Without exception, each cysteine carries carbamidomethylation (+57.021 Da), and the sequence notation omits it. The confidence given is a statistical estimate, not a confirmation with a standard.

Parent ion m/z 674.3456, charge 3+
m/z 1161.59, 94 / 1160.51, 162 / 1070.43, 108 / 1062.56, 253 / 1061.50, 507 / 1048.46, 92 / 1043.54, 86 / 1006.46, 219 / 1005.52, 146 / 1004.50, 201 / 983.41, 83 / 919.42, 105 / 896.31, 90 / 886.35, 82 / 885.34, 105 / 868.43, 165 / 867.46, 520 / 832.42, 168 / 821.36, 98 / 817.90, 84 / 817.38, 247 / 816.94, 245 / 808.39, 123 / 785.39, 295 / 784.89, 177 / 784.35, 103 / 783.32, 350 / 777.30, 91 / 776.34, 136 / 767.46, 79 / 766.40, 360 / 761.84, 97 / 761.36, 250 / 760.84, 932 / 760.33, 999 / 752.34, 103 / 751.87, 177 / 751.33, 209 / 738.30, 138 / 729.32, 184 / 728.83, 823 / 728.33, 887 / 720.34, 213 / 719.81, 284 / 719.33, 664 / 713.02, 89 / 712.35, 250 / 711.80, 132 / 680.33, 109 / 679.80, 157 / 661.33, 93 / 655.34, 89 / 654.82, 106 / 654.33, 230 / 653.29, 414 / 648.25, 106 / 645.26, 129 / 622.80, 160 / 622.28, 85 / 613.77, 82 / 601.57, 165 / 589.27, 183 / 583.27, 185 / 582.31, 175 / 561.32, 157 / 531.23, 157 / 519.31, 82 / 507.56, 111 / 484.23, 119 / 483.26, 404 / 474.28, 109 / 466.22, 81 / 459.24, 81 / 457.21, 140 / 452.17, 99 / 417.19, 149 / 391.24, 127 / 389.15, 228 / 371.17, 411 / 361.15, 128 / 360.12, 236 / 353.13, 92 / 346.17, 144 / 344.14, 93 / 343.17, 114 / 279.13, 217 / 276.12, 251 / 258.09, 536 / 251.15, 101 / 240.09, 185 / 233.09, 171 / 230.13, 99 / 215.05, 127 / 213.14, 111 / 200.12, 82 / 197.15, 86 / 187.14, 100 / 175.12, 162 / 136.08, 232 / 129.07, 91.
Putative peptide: SSTIIPDM[+15.9949]VGHTIAVHNGR
Match probability: 99%
PTMs: oxidation on M8; Chemical formula: C85H141N27O28S; Calculated monoisotopic mass: 2020.0160 Da; Precursor mass error: -0.5 ppm; Matched intensity: 34%; Bonds covered: 13 of 18; Protein match: Small ribosomal subunit protein uS19 (rpsS, Q110B1); Location: 37-55; Observed mass: 2020.015 Da; Stretches of unproven order: S1-T3, P6-M8, N17-G18
Ions assigned:
ion	m/z
y14(2+)	760.33
b3-H2O	258.09
y8	867.46
y10	1061.50
y6	653.29
b4-H2O	371.17
y4	483.26
y7	766.40
y10 iso1	1062.56
b3	276.12
y15(2+)	816.94
b4	389.15
y9	1004.50
y5	582.31
y8 iso1	868.43
y1	175.12
y11	1160.51
y10(2+)	531.23
y9 iso1	1005.52
y3	346.17
y2-NH3	215.05
a5	474.28
y11 iso1	1161.59
y4-NH3	466.22
y7 iso1	767.46

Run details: In terms of species, the sample is from Trichodesmium erythraeum IMS101. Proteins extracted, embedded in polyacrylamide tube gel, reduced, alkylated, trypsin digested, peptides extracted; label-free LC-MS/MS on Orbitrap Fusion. Sample details: strain: IMS101. The protease here was trypsin. Analysis was carried out on Orbitrap Fusion. Fragment tolerance: 0.5 m/z.